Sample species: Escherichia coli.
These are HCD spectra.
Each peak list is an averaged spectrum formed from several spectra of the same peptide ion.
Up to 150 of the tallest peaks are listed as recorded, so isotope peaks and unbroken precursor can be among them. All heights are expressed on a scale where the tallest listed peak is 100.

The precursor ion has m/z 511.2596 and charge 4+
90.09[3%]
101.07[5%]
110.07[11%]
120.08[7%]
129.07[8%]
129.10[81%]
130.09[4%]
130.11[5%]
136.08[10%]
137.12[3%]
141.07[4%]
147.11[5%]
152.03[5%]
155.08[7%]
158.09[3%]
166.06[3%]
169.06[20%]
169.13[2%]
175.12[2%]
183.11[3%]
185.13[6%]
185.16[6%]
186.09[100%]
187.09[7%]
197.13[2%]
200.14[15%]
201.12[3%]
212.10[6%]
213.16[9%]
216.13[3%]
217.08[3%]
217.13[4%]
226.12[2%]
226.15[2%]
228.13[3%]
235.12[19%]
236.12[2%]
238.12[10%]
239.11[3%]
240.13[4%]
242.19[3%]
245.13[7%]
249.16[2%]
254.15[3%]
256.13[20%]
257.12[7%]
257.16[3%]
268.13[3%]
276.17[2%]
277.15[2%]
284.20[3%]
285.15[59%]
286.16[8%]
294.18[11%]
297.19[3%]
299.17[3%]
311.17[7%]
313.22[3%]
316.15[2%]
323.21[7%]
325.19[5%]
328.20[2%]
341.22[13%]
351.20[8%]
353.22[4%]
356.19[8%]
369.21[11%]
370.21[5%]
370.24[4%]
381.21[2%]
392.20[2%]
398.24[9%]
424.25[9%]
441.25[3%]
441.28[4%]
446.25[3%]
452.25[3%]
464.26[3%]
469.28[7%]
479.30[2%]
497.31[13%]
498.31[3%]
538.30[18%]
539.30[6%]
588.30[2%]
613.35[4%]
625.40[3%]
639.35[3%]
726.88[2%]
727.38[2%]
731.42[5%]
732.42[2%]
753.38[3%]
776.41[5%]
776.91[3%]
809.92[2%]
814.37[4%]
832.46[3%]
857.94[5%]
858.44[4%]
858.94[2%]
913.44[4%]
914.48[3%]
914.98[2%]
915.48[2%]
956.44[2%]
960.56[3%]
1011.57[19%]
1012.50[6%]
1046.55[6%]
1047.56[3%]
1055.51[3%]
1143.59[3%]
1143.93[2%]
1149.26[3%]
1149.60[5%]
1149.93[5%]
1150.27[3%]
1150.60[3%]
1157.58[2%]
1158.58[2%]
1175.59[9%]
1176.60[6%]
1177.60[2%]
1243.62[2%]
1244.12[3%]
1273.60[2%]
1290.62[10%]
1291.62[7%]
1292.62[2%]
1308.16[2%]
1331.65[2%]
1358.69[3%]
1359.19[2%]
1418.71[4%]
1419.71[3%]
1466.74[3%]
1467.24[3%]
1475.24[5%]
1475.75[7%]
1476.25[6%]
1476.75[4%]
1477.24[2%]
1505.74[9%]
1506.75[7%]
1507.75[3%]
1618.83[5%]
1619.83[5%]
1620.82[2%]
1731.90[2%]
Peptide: M(ox)YILSKDEGGRHTPFFK - confident, 99%
Mods: oxidation on M1; Chemical formula: C93H140N24O26S; Calculated mass: 2041.0091 Da; Bonds covered: 13 of 16
Ions assigned:
129.10: y(1)-H2O
538.30: y(4)
294.18: y(2)
110.07: imm. H
136.08: imm. Y
1290.62: y(11)
1175.59: y(10)
1505.74: y(13)
311.17: y(5)-H2O++
120.08: imm. F
1506.75: y(13) iso1
1291.62: y(11) iso1
1046.55: y(9)
1176.60: y(10) iso1
539.30: y(4) iso1
776.41: y(6)
1618.83: y(14)
147.11: y(1)
130.11: y(1)-H2O iso1
1619.83: y(14) iso1
857.94: y(15)-NH3++
1418.71: y(12)
858.44: y(15)-NH3++ iso1
130.09: y(1)-NH3
1507.75: y(13) iso2
1419.71: y(12) iso1
1047.56: y(9) iso1
441.25: y(3)
639.35: y(5)
753.38: y(13)++
858.94: y(15)-NH3++ iso2
1292.62: y(11) iso2
809.92: y(14)++
1177.60: y(10) iso2
1731.90: y(15)
1620.82: y(14) iso2
277.15: y(2)-NH3
276.17: y(2)-H2O
1157.58: y(10)-H2O
1158.58: y(10)-H2O iso1
588.30: y(10)++
1273.60: y(11)-NH3